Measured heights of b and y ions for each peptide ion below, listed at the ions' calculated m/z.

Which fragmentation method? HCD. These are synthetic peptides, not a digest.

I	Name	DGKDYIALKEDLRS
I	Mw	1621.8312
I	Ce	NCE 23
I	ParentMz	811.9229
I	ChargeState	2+
| 375.235 | 100 | "y3"
| 747.400 | 20 | "y6"
| 754.409 | 80 | "y13²⁺"
| 759.402 | 20 | "b13²⁺"
| 931.521 | 40 | "y8"
| 1248.611 | 60 | "b11"
END

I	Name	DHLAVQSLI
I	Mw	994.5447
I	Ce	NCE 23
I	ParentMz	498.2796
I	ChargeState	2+
| 132.102 | 43 | "y1"
| 245.186 | 19 | "y2"
| 253.093 | 3 | "b2"
| 332.218 | 7 | "y3"
| 332.674 | 13 | "b6²⁺"
| 366.177 | 4 | "b3"
| 376.190 | 37 | "b7²⁺"
| 432.732 | 8 | "b8²⁺"
| 437.214 | 11 | "b4"
| 460.277 | 3 | "y4"
| 536.283 | 20 | "b5"
| 664.341 | 30 | "b6"
| 751.373 | 100 | "b7"
| 864.457 | 36 | "b8"
END

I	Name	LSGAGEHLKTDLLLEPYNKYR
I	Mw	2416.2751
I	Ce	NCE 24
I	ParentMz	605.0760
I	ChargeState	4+
| 201.123 | 24 | "b2"
| 420.722 | 18 | "y6²⁺"
| 485.243 | 2 | "y7²⁺"
| 541.785 | 4 | "y8²⁺"
| 580.320 | 2 | "y4"
| 598.327 | 4 | "y9²⁺"
| 611.825 | 4 | "b12²⁺"
| 635.019 | 2 | "y15³⁺"
| 654.869 | 4 | "y10²⁺"
| 668.367 | 4 | "b13²⁺"
| 697.041 | 9 | "y17³⁺"
| 720.720 | 7 | "y18³⁺"
| 739.727 | 93 | "y19³⁺"
| 768.738 | 100 | "y20³⁺"
| 840.436 | 16 | "y6"
| 969.479 | 4 | "y7"
| 1082.563 | 2 | "y8"
END

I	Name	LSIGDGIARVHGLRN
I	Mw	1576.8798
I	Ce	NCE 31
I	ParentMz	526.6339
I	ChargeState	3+
| 133.061 | 5 | "y1"
| 201.123 | 16 | "b2"
| 459.267 | 2 | "y4"
| 461.770 | 4 | "y8²⁺"
| 486.256 | 1 | "b5"
| 518.312 | 3 | "y9²⁺"
| 546.823 | 30 | "y10²⁺"
| 596.326 | 3 | "y5"
| 604.336 | 15 | "y11²⁺"
| 632.847 | 100 | "y12²⁺"
| 689.389 | 65 | "y13²⁺"
| 732.905 | 65 | "y14²⁺"
END

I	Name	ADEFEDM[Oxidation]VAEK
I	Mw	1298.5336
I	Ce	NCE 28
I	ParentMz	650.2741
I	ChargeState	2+
| 147.113 | 27 | "y1"
| 187.071 | 100 | "b2"
| 276.155 | 22 | "y2"
| 316.114 | 64 | "b3"
| 347.193 | 37 | "y3"
| 419.187 | 3 | "y7²⁺"
| 446.261 | 14 | "y4"
| 463.182 | 7 | "b4"
| 492.721 | 6 | "y8²⁺"
| 593.296 | 9 | "y5"
| 708.323 | 37 | "y6"
| 837.366 | 53 | "y7"
| 984.434 | 26 | "y8"
| 1113.477 | 3 | "y9"
END